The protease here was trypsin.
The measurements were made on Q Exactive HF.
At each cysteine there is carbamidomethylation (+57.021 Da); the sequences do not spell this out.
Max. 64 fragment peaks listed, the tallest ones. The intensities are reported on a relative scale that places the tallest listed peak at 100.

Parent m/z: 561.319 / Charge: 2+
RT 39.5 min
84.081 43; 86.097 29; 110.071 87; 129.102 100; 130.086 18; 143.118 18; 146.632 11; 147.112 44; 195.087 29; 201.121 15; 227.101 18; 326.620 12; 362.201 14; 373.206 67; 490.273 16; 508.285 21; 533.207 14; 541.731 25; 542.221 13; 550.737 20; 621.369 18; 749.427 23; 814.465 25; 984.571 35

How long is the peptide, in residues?
Number of residues: 10.

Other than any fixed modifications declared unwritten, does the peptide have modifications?
None to report.

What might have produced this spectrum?
HGITVLQPEK
Posterior probability: 99%

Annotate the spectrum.
84.081  imm K-NH3
86.097  imm L/I
110.071  imm H
129.102  y1-H2O
130.086  y1-NH3
147.112  y1
195.087  b2
201.121  int TV
227.101  int PE
373.206  y3
490.273  b5-H2O
508.285  b5
621.369  b6
749.427  b7
814.465  y7
984.571  y9

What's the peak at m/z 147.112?
m/z 147.112, ion y1, the last residue (K), charge 1+.

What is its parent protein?
Methionyl-tRNA formyltransferase (fmt, A0ABM5LW81), residues 56 to 65.